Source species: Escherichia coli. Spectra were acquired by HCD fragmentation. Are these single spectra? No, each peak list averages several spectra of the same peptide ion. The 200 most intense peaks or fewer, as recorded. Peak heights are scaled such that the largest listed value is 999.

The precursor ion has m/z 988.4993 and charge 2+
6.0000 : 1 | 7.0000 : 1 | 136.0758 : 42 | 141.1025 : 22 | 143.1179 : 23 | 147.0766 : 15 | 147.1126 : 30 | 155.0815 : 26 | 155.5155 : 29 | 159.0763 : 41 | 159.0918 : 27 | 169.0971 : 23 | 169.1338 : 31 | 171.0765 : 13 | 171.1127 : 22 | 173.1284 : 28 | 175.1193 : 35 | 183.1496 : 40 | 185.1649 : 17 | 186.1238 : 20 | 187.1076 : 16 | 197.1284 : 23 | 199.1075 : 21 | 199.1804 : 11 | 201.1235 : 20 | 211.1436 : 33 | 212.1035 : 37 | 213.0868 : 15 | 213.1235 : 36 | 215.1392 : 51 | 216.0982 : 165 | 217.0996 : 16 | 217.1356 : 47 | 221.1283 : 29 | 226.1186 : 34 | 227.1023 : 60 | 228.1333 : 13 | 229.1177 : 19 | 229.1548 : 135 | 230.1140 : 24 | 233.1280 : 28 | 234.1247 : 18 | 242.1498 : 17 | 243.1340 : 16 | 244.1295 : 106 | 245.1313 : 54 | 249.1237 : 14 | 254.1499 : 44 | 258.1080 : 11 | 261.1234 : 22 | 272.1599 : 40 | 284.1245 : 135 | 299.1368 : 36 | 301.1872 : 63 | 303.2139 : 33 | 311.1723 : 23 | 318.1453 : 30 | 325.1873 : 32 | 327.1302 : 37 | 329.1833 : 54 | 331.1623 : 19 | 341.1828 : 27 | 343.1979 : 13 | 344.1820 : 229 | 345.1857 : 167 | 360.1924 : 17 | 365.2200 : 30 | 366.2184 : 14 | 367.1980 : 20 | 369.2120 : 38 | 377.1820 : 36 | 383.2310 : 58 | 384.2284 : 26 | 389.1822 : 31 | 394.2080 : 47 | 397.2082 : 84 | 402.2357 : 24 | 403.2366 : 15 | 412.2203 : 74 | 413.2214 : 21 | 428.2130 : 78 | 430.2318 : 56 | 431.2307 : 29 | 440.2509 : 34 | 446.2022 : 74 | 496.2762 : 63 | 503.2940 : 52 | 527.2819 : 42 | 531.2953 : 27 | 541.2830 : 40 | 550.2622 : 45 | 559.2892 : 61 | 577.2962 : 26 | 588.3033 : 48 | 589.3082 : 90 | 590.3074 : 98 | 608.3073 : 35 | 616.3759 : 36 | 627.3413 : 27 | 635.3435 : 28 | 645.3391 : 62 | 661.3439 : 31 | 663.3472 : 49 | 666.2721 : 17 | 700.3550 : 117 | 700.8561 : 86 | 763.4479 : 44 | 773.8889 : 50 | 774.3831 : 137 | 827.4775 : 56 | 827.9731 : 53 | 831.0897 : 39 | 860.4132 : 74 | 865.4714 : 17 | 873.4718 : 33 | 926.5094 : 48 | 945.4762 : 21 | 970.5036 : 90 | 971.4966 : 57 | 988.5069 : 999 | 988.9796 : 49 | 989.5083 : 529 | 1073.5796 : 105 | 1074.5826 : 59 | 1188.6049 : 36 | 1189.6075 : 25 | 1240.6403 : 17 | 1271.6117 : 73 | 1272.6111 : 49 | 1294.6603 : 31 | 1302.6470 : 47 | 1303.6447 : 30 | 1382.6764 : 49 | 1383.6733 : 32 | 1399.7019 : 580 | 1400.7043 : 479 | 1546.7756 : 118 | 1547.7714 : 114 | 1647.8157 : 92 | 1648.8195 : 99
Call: SAGLTFPNDFYFLAERK (0.99)
PTMs: none
Theoretical neutral mass: 1974.9840 Da
Intensity explained: 48%
Stretches of unproven order: S1-A2, A14-E15
Matched peaks:
m/z 147.1126: y1
m/z 303.2139: y2
m/z 503.2940: y4
m/z 616.3759: y5
m/z 763.4479: y6
m/z 926.5094: y7
m/z 1073.5796: y8
m/z 1188.6049: y9
m/z 1302.6470: y10
m/z 1399.7019: y11
m/z 700.3550: y11++
m/z 1546.7756: y12
m/z 773.8889: y12++
m/z 1647.8157: y13
m/z 159.0763: b2
m/z 216.0982: b3
m/z 329.1833: b4
m/z 430.2318: b5
m/z 577.2962: b6
m/z 1382.6764: y11-NH3
m/z 311.1723: b4-H2O
m/z 412.2203: b5-H2O
m/z 559.2892: b6-H2O
m/z 301.1872: a4
m/z 402.2357: a5
m/z 988.5069: prec++
m/z 242.1498: int. AGL
m/z 254.1499: int. GLT-H2O
m/z 272.1599: int. GLT
m/z 327.1302: int. PND
m/z 343.1979: int. AGLT
m/z 136.0758: imm. Y
m/z 217.0996: b3 M+1
m/z 413.2214: b5-H2O M+1
m/z 431.2307: b5 M+1
m/z 700.8561: y11++ M+1
m/z 1074.5826: y8 M+1
m/z 1189.6075: y9 M+1
m/z 1303.6447: y10 M+1
m/z 1383.6733: y11-NH3 M+1
m/z 1400.7043: y11 M+1
m/z 1547.7714: y12 M+1
m/z 1648.8195: y13 M+1